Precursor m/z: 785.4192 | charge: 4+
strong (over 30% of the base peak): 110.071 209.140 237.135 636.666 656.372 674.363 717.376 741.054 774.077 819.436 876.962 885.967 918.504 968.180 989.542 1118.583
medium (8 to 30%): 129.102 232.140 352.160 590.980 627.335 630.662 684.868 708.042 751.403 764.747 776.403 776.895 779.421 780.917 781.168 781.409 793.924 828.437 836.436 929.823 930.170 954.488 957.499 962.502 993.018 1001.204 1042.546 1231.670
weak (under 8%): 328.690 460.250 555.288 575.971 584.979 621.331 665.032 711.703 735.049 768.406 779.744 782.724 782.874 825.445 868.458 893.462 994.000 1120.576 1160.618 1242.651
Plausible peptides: {"HVDGKELHIRLSSNPSHLEAVYPVVEGR": "90%"}
Elemental formula: C138H220N42O42; Theoretical neutral mass: 3137.6370 Da; Bonds covered: 13 of 27; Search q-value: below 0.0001; Species: Akkermansia muciniphila; Order taken from the database: G4-N14, P15-S16, P23-V24, V25-E26, G27-R28
Marked peaks:
ion	m/z
imm(H)	110.071
a2	209.140
y2	232.140
b2	237.135
y6^2	328.690
b3	352.160
y4	460.250
b16^3	590.980
b17^3	636.666
y6	656.372
b18^3	674.363
y12^2	684.868
b19^3	717.376
b20^3	741.054
b21^3	774.077
precursor-18^4	780.917
precursor-17^4	781.168
b14^2	793.924
y7	819.436
b22^3	828.437
b16-18^2	876.962
b16^2	885.967
y8	918.504
b17^2	954.488
y26^3	968.180
y9	989.542
y27^3	1001.204
y10	1118.583
b21^2	1160.618
y11	1231.670

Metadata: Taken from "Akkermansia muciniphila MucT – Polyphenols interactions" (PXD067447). Sample source (organism): Akkermansia muciniphila ATCC BAA-835. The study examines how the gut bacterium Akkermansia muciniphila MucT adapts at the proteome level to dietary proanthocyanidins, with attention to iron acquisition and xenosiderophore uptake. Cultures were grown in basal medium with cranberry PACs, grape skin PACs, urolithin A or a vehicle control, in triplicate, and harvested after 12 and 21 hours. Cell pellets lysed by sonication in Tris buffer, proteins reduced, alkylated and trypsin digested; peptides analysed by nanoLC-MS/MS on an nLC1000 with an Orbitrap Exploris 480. Conditions of this sample: strain: MucT (ATCC BAA-835); material: cells; medium: basal medium; treatment: vehicle control; time: 12 h. The peptides come from proteins digested with trypsin. Data were collected with HCD fragmentation on Orbitrap Exploris 480.